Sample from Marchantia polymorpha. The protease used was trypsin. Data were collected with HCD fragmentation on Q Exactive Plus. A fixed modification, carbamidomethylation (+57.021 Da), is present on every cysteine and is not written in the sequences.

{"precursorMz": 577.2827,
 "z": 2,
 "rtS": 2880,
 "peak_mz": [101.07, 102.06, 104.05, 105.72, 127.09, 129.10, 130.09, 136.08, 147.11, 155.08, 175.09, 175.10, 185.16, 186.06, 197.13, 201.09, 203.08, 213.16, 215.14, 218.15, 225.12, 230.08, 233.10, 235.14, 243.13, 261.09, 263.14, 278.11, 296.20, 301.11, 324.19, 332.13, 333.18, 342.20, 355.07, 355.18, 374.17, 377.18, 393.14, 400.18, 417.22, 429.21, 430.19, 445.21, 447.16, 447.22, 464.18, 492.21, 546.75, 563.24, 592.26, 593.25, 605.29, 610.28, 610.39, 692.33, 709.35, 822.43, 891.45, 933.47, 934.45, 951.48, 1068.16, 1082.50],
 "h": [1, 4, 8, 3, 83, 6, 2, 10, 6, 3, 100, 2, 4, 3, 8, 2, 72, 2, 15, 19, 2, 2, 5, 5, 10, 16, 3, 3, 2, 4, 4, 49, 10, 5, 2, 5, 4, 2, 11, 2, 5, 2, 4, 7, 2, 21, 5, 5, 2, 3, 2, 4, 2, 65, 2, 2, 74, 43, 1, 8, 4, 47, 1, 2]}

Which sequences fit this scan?
AMEIVYNDAK
Confidence: firm, 99%

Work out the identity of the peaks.
147.11 y1
218.15 y2
333.18 y3
447.22 y4
610.28 y5
709.35 y6
355.18 y6(2+)
822.43 y7
951.48 y8
203.08 b2
332.13 b3
445.21 b4
129.10 y1-H2O
130.09 y1-NH3
429.21 y4-H2O
430.19 y4-NH3
593.25 y5-NH3
933.47 y8-H2O
934.45 y8-NH3
175.09 a2
417.22 a4
185.16 internal IV-CO
213.16 internal IV
215.14 internal EI-CO
225.12 internal EI-H2O
230.08 internal ND
233.10 internal ME-CO
235.14 internal VY-CO
243.13 internal EI
261.09 internal ME
263.14 internal VY
278.11 internal YN
301.11 internal NDA
324.19 internal EIV-H2O
342.20 internal EIV
374.17 internal MEI
377.18 internal VYN
393.14 internal YND
464.18 internal YNDA
492.21 internal VYND
102.06 Imm-E
104.05 Imm-M
136.08 Imm-Y

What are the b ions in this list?
b2, b3 and b4.